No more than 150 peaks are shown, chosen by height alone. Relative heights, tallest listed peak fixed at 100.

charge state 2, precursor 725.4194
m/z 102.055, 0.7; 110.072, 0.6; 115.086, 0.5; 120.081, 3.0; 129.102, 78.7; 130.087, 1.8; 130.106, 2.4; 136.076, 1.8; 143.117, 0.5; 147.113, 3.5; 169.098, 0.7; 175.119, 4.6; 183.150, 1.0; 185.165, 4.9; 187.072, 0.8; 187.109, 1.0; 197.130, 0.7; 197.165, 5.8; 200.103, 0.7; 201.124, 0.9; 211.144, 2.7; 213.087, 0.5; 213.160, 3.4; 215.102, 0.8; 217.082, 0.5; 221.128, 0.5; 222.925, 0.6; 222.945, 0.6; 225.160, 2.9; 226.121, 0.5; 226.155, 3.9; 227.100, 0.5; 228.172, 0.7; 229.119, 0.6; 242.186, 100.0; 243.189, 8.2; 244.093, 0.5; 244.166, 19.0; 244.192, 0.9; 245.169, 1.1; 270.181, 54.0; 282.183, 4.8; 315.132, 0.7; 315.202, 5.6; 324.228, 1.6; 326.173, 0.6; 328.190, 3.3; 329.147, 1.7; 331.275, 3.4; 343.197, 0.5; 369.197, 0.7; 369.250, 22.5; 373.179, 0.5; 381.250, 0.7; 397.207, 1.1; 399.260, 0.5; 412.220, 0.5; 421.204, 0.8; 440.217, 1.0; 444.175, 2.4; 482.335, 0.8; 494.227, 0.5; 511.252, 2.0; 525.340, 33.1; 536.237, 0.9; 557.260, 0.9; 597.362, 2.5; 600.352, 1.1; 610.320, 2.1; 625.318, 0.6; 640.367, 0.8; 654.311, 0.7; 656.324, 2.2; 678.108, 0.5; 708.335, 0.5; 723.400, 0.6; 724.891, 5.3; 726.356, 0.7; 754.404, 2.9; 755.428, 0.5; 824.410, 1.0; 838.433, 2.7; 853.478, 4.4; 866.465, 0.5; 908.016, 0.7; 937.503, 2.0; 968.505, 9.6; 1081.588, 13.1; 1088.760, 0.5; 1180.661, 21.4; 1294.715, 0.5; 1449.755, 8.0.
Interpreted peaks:
* 147.113 = y1
* 244.166 = y2
* 315.202 = y3
* 525.340 = y5
* 640.367 = y6
* 754.404 = y7
* 853.478 = y8
* 968.505 = y9
* 1081.588 = y10
* 1180.661 = y11
* 270.181 = b2
* 369.250 = b3
* 482.335 = b4
* 597.362 = b5
* 130.087 = y1-NH3
* 226.155 = y2-H2O
* 369.197 = y7-NH3²⁺
* 129.102 = a1
* 242.186 = a2
* 169.098 = int AP
* 183.150 = int PL-CO
* 185.165 = int IV-CO
* 187.109 = int DV-CO
* 201.124 = int ID-CO
* 211.144 = int PL
* 213.087 = int DP
* 213.160 = int IV
* 215.102 = int DV
* 229.119 = int ID
* 282.183 = int PLA
* 326.173 = int DPL
* 329.147 = int DVN
* 397.207 = int DPLA
* 440.217 = int NDPL
* 444.175 = int DVND
* 130.106 = a1 13C
* 243.189 = a2 13C
* 244.192 = a2 13C2
* 245.169 = y2 13C
Assignment: [+57.0215]-VIVIDVNDPLAPK (65%) or something unlisted (35%)

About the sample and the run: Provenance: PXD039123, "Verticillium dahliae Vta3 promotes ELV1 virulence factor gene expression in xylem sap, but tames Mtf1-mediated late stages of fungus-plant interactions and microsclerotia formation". The material is from Verticillium dahliae JR2. Sample conditions: strain: JR2; material: mycelium; medium: potato dextrose medium; time: 5 days growth; extract: GFP-Trap pull-down eluate. Digestion was done with trypsin. Note that the instrument was Q Exactive HF. Fragment m/z values are singly charged equivalents where a charge could be assigned, and as recorded otherwise.